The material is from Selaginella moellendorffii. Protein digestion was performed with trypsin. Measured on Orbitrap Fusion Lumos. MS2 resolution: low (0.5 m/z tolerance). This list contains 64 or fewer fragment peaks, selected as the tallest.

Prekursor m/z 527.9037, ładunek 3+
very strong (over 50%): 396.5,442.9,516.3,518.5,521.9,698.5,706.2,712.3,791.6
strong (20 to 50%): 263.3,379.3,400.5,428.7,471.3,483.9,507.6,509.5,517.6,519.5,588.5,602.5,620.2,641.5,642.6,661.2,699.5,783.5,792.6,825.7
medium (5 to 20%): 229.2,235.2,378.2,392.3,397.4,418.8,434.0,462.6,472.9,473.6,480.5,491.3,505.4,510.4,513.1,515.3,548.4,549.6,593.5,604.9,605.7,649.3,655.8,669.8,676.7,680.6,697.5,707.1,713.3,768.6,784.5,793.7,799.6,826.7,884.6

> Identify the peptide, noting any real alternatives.
1. DKGGFDYTGDFFGR, 99%

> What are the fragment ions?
{"379.3": "y3", "641.5": "y5", "698.5": "y6", "400.5": "y7^2", "505.4": "b5", "783.5": "b7", "392.3": "b7^2", "884.6": "b8", "442.9": "b8^2", "471.3": "b9^2", "602.5": "b11^2", "434.0": "b8-H2O^2", "593.5": "b11-H2O^2", "699.5": "y6 M+1", "784.5": "b7 M+1"}